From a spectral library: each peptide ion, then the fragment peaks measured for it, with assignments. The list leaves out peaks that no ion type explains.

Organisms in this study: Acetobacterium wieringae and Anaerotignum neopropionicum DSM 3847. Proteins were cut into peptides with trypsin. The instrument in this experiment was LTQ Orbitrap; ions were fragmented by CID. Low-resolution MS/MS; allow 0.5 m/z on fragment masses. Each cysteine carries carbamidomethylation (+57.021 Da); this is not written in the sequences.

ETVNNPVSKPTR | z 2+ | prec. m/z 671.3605
373.32 352 y3
374.40 29 y3 iso1
501.52 106 y4
502.51 20 y4 iso1
506.78 81 y9²⁺
540.43 105 b5-H2O
556.67 209 y10²⁺
558.23 27 b5
588.39 200 y5
589.47 34 y5 iso1
606.86 127 y11²⁺
637.33 22 b6-H2O
662.38 999 precursor-H2O²⁺
687.44 39 y6
736.53 30 b7-H2O
784.50 572 y7
785.58 197 y7 iso1
881.51 38 y8-NH3
898.51 189 y8
899.54 40 y8 iso1
995.53 52 y9-NH3
1012.54 118 y9
1013.65 25 y9 iso1
1111.77 44 y10
1112.85 14 y10 iso1
Est. probability: 99%

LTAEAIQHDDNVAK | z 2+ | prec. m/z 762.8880
218.19 42 y2
268.22 51 b3-H2O
431.25 234 y4
468.20 145 b5-H2O
486.08 125 b5
520.38 50 y9²⁺
546.26 283 y5
547.36 64 y5 iso1
556.04 221 y10²⁺
581.30 219 b6-H2O
599.21 124 b6
620.31 90 y11²⁺
654.29 94 b12²⁺
656.04 481 y12²⁺
661.29 392 y6
662.49 44 y6 iso1
706.34 159 y13²⁺
727.36 100 b7
754.13 999 precursor-H2O²⁺
780.33 111 y7-H2O
798.46 853 y7
799.45 189 y7 iso1
836.42 54 a8
864.51 218 b8
865.53 47 b8 iso1
926.39 591 y8
927.53 124 y8 iso1
979.39 251 b9
980.38 51 b9 iso1
1022.46 75 y9-NH3
1039.39 726 y9
1040.39 193 y9 iso1
1094.45 441 b10
1110.44 471 y10
1111.59 93 y10 iso1
1208.53 90 b11
1307.59 582 b12
1308.70 160 b12 iso1
1378.53 462 b13
1379.50 142 b13 iso1
Est. probability: 99%

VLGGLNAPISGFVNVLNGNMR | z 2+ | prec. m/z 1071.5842
477.32 54 y4
574.10 21 y5-NH3
591.18 219 y5
592.30 21 y5 iso1
608.47 149 b7-NH3
625.19 145 b7
704.45 278 y6 or b8-H2O
759.48 27 y14²⁺
803.50 85 y7
807.56 41 a9
818.45 50 b9-NH3
835.31 100 b9
917.54 248 y8
922.58 68 b10
965.77 215 y19²⁺
979.43 28 b11
1016.58 131 y9
1163.66 40 y10
1208.60 54 b13-NH3
1209.70 35 b13-NH3 iso1
1220.55 146 y11
1221.74 69 y11 iso1
1225.48 167 b13
1226.29 43 b13 iso1
1307.62 400 y12
1308.64 91 y12 iso1
1339.93 107 b14
1438.69 208 b15
1439.60 89 b15 iso1
1499.68 25 y14-H2O
1500.62 60 y14-NH3
1517.66 999 y14
1588.74 170 y15
Est. probability: 99%

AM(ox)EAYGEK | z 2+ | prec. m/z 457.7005
201.00 101 b2-H2O
218.95 107 b2
333.37 101 y3
348.14 74 b3
391.15 20 a4
419.11 50 b4
422.32 282 y7²⁺
448.65 507 precursor-H2O²⁺
496.25 135 y4
567.30 217 y5
696.34 999 y6
697.53 104 y6 iso1
768.26 79 b7
Est. probability: 99%

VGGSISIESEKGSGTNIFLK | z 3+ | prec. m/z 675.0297
414.25 39 b5
640.95 115 y12²⁺
696.44 94 y13-H2O²⁺
705.46 227 y13²⁺
735.58 22 y6
762.03 190 y14²⁺
792.41 37 y7
796.42 135 y15-H2O²⁺
805.42 999 y15²⁺
861.93 329 y16²⁺
905.49 123 y17²⁺
925.08 90 y18-H2O²⁺
934.12 628 y18²⁺
936.59 42 y9
953.43 159 y19-H2O²⁺
962.62 814 y19²⁺
Est. probability: 99%